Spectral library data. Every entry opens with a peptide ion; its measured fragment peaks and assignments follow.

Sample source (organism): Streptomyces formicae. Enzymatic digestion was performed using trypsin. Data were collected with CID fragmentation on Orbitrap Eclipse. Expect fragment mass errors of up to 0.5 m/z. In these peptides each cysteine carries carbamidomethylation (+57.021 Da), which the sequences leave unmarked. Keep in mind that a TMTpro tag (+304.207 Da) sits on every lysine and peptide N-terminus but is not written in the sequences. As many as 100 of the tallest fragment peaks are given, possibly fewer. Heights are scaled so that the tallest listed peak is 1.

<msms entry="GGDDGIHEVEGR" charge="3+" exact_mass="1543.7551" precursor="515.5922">
<masses>175.02 215.14 219.03 232.13 233.08 253.04 267.09 274.05 290.16 308.16 315.17 316.10 321.28 333.10 334.17 340.60 353.61 355.13 361.19 362.19 363.69 364.20 383.25 441.75 448.75 449.27 449.83 453.28 456.22 457.21 460.27 461.17 464.68 465.75 466.23 469.78 478.77 479.29 480.42 495.02 497.32 497.80 498.23 501.42 503.98 505.93 506.26 506.74 507.26 509.71 529.35 534.34 534.89 535.27 543.23 543.74 556.32 566.36 571.27 589.27 590.26 592.82 593.31 643.34 647.37 648.37 648.92 649.32 650.30 657.33 657.83 658.41 680.40 686.25 692.86 693.31 694.35 694.80 695.33 695.86 696.26 697.42 698.34 706.37 707.29 707.73 708.62 726.40 727.37 756.31 756.66 757.33 781.29 791.48 819.47 820.42 882.43 896.40 930.52 931.48</masses>
<heights>0.02 0.02 0.02 0.32 0.03 0.02 0.03 0.03 0.02 0.04 0.03 0.03 0.03 0.15 0.05 0.03 0.02 0.02 0.12 0.03 1.00 0.23 0.03 0.15 0.96 0.25 0.09 0.06 0.08 0.04 0.30 0.06 0.07 0.32 0.21 0.04 0.47 0.11 0.05 0.05 0.22 0.07 0.05 0.08 0.06 0.07 0.98 0.55 0.12 0.46 0.05 0.70 0.04 0.09 0.34 0.09 0.10 0.11 0.04 0.50 0.13 0.14 0.08 0.04 0.03 0.08 0.04 0.62 0.15 0.59 0.24 0.03 0.10 0.04 0.09 0.04 0.08 0.09 0.16 0.04 0.10 0.12 0.05 0.30 0.03 0.02 0.02 0.35 0.07 0.02 0.02 0.03 0.02 0.06 0.50 0.13 0.03 0.04 0.03 0.03</heights>
<ann>"" "" "" "y2" "" "" "" "" "" "" "" "" "" "" "" "" "" "" "y3" "" "y6++" "" "" "" "y8++" "" "" "" "" "" "y4" "y4 M+1" "" "" "" "" "b7++" "" "" "" "y9-H2O++" "" "" "" "" "" "" "y9++" "" "prec-H2O+++" "" "b3" "" "" "b8++" "" "" "" "y5-H2O" "y5" "y5 M+1" "" "" "" "" "b10-H2O++" "" "b4" "b4 M+1" "b10++" "" "" "" "" "" "" "" "" "" "" "" "" "" "b5" "b5 M+1" "" "" "y6" "y6 M+1" "" "" "" "" "" "b6" "b6 M+1" "" "y8" "" ""</ann>
</msms>
Confidence: 99%